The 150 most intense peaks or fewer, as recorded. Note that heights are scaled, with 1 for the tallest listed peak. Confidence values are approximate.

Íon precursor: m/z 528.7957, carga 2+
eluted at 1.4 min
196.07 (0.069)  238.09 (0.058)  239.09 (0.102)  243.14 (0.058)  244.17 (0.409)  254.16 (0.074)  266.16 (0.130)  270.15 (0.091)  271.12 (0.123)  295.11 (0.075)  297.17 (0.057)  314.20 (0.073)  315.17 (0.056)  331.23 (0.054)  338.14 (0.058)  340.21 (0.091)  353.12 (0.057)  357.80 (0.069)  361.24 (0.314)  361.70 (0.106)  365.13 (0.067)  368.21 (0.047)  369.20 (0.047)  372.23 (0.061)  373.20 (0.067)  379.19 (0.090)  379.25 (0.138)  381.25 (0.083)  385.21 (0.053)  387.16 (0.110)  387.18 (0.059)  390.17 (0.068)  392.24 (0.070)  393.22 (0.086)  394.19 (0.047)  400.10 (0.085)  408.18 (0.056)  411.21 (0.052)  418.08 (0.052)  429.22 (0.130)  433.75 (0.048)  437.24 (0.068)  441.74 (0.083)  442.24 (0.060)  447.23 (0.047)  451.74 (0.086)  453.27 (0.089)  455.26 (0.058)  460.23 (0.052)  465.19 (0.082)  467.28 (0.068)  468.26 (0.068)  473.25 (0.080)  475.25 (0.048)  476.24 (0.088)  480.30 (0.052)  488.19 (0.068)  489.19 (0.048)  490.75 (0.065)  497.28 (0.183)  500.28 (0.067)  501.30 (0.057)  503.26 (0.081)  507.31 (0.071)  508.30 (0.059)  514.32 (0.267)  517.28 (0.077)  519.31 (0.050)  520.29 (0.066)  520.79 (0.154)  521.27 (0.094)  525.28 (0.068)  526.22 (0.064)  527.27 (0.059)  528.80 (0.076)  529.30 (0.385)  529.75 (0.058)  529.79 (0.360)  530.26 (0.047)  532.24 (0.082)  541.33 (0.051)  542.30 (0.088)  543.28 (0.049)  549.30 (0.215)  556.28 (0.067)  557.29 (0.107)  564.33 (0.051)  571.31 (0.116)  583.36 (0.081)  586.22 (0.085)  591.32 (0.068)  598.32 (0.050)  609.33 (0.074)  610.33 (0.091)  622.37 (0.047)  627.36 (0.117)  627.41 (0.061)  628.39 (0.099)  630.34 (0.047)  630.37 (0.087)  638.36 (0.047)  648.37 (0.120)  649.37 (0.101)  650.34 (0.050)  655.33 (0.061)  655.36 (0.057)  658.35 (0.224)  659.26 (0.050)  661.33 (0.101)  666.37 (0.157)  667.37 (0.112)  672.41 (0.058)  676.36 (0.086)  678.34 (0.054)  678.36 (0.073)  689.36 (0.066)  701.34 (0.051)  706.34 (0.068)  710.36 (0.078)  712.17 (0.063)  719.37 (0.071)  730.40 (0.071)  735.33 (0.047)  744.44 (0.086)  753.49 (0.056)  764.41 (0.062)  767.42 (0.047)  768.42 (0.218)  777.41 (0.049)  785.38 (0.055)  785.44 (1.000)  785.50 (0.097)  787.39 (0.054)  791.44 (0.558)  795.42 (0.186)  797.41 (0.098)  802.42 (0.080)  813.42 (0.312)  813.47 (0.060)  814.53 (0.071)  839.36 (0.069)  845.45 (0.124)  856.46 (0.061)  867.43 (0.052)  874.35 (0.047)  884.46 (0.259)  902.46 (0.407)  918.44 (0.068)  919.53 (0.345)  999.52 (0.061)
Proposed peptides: {"HKLETGFPK": "99%"}
Elemental formula: C49H77N13O13; Calculated mass: 1055.5764 Da; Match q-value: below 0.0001; From protein: Hemopexin (hpxa, A0A673WES4); Neutral mass: 1055.577 Da
Fragment annotation: y2 = 244.17; b2 = 266.16; b3-H2O = 361.24; b3 = 379.25; b8-NH3 2+ = 447.23; a4 = 480.30; b4 = 508.30; p-NH3 2+ = 520.29; y5 = 549.30; b5-H2O = 591.32; b5 = 609.33; a6 = 638.36; y6-NH3 = 661.33; b6 = 666.37; b6 13C = 667.37; y6 = 678.34; a7 = 785.44; y7 = 791.44; b7-H2O = 795.42; b7 = 813.42; y8 = 919.53

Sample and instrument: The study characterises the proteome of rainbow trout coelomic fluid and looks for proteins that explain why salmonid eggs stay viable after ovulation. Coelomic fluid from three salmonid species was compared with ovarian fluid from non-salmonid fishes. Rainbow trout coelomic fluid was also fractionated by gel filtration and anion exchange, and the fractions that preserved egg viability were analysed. The protein sample was treated with trypsin for digestion. The measurements were made on timsTOF Pro.